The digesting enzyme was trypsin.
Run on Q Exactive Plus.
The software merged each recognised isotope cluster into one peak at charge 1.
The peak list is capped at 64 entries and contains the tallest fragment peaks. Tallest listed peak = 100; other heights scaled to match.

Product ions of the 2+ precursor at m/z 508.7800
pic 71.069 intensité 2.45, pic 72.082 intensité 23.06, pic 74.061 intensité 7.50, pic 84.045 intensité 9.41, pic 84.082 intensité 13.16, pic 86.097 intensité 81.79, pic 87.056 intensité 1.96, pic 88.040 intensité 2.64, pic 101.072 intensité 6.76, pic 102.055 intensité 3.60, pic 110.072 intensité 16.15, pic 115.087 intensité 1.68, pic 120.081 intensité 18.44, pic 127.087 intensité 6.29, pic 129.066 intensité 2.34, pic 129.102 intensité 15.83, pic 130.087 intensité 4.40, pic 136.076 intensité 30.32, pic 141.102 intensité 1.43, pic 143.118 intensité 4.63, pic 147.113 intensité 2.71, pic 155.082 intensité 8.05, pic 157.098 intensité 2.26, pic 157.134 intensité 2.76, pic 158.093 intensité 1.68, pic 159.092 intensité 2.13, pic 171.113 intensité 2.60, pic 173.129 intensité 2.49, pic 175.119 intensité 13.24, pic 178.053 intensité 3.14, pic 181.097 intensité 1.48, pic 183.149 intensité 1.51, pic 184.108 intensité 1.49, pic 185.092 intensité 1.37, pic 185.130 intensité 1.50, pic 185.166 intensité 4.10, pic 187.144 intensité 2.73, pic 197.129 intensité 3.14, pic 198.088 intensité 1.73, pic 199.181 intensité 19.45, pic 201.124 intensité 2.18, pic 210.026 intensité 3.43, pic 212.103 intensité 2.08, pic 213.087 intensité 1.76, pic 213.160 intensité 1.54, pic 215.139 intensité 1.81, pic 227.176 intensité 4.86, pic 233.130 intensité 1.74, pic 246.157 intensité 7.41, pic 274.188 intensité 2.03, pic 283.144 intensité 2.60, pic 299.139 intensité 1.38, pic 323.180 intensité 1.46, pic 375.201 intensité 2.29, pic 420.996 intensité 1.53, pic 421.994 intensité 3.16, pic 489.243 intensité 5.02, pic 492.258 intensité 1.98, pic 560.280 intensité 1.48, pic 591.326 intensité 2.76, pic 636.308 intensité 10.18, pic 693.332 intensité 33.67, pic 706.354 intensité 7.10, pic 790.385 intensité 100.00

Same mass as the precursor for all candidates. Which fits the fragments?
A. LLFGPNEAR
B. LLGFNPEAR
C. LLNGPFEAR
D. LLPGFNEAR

D: LLPGFNEAR. b and y ions that find a matching peak: 6 for A, 5 for B, 5 for C and 8 for D.

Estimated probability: 0.99
What each peak is:
175.119,y1
246.157,y2
375.201,y3
489.243,y4
636.308,y5
693.332,y6
790.385,y7
227.176,b2
158.093,y1-NH3
199.181,a2
127.087,int. PG-CO
155.082,int. PG
84.045,immonium E-H2O
86.097,immonium L/I
87.056,immonium N
102.055,immonium E
120.081,immonium F